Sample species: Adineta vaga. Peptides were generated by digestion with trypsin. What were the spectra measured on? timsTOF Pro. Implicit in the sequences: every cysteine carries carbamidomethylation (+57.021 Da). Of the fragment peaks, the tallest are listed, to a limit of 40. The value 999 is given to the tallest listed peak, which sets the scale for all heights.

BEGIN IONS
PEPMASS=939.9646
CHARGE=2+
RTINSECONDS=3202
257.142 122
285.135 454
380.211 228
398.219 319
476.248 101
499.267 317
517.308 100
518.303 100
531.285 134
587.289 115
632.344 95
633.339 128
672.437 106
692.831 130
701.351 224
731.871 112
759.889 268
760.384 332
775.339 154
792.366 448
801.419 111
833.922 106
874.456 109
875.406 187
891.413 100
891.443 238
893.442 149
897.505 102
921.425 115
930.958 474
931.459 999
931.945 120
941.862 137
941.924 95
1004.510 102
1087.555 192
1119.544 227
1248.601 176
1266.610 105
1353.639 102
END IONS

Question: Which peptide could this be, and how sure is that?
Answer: HFITNFDIVCTQQQK (confidence 99%)

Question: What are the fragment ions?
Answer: y4 at 531.29; y5 at 632.34; y6 at 792.37; y7 at 891.44; y8 at 1004.51; y9 at 1119.54; y10 at 1266.61; b2 at 285.14; b3 at 398.22; b4 at 499.27; b6 at 760.38; b7 at 875.41; b9 at 1087.56; y6-NH3 at 775.34; y10-H2O at 1248.60; b3-H2O at 380.21; a2 at 257.14; parent-H2O^2 at 930.96; parent-NH3^2 at 931.46; internal FITN at 476.25